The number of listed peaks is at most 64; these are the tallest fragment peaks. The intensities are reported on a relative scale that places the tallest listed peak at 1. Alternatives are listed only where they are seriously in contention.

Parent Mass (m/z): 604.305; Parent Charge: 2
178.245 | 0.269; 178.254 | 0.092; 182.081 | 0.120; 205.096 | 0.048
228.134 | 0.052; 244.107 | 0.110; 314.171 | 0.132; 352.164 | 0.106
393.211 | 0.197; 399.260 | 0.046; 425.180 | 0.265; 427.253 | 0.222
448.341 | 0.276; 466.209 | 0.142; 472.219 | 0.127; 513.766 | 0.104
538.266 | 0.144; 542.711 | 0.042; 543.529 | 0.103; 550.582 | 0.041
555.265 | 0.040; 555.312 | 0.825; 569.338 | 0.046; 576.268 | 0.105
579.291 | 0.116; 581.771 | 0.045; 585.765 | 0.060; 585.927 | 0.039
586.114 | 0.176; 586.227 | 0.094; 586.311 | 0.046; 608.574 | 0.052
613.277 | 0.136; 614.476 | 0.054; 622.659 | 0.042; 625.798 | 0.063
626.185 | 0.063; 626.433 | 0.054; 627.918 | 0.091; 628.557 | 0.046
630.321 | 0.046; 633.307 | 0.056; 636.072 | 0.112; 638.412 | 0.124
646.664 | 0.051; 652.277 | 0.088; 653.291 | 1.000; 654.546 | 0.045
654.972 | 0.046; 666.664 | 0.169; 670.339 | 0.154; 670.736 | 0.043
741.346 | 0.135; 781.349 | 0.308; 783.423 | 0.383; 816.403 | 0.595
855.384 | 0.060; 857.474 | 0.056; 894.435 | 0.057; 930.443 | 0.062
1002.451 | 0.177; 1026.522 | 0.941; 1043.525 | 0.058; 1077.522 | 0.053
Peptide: AELLQDLGWY
Reliability: almost certain, 99%
Modifications: none | Explained intensity: 50% | Cleavages seen: 6 of 9 | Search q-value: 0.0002 | Protein match: Dual adapter for phosphotyrosine and 3-phosphotyrosine and 3-phosphoinositide (DAPP1, Q9UN19) | Location: 27-36 | Taxon: Homo sapiens
Peak identities: y1+ at 182.081, int(GW) at 244.107, b3+ at 314.171, a4+ at 399.260, y3+ at 425.180, b4+ at 427.253, int(DLGW) at 472.219, y4+ at 538.266, b5+ at 555.312, y5+ at 653.291, b6+ at 670.339, y6+ at 781.349, b7+ at 783.423, y7+ at 894.435, b9+ at 1026.522

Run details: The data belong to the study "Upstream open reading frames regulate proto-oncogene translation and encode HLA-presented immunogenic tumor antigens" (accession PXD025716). The sample under study is from Homo sapiens. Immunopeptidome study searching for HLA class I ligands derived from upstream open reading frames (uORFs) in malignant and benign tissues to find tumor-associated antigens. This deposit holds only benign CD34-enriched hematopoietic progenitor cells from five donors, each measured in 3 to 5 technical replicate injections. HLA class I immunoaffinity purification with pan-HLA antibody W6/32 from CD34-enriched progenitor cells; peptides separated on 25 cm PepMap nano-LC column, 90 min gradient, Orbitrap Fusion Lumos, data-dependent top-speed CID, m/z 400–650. Sample conditions: material: CD34-enriched hematopoietic progenitor cells from mobilized blood; clinical group: benign (no hematological malignancy); extract: HLA class I peptides (W6/32 immunoaffinity); method: nano-LC-MS/MS, Orbitrap Fusion Lumos, CID, positive. Sample preparation did not include digestion with a protease. Fragmentation: CID.